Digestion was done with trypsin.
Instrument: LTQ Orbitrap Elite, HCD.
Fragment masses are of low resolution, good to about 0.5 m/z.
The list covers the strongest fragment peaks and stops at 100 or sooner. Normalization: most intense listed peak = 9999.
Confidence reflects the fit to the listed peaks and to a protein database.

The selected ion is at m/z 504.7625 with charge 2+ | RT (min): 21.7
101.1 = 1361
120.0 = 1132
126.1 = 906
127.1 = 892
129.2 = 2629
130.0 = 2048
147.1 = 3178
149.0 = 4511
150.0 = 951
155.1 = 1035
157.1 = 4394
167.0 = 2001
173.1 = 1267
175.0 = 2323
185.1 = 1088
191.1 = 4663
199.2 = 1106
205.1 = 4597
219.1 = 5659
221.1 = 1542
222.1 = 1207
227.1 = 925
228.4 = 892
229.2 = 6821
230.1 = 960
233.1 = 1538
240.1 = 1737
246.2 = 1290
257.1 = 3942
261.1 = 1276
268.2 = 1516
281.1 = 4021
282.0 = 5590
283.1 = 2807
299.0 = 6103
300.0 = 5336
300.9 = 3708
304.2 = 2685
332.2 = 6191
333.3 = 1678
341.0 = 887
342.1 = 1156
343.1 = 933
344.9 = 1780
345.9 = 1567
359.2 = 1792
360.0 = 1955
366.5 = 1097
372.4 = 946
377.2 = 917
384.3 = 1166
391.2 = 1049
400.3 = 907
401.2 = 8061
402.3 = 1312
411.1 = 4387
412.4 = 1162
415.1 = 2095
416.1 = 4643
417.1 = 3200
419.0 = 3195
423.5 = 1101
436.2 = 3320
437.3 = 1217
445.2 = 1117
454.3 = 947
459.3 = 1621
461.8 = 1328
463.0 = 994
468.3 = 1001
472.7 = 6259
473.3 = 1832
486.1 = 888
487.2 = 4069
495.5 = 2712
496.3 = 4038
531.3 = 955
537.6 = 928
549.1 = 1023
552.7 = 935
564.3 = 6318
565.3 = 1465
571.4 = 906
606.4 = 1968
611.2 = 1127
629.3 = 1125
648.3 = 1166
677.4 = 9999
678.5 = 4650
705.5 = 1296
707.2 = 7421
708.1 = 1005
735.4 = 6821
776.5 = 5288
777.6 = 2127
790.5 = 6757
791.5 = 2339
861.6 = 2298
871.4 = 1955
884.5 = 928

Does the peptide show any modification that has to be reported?
Yes. On the peptide: oxidation on M1.

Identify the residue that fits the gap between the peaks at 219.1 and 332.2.
A gap of 113.1 fits leucine or isoleucine (L/I), residue mass 113.1.

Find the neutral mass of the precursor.
The neutral mass is 1007.510 Da, from (m/z − 1.00728) × 2.

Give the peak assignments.
120.0: a1, 157.1: y1-H2O, 175.0: y1, 191.1: a2, 219.1: b2, 304.2: y2 or a3, 332.2: b3, 401.2: y3, 402.3: y3 M+1, 445.2: b4, 564.3: y4, 565.3: y4 M+1, 677.4: y5, 678.5: y5 M+1, 790.5: y6, 791.5: y6 M+1, 861.6: y7

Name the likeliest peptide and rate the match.
M(+15.99)ALLYPER [0.99]

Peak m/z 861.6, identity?
Peak at m/z 861.6, assigned y7: the last 7 residues (ALLYPER), charge 1+.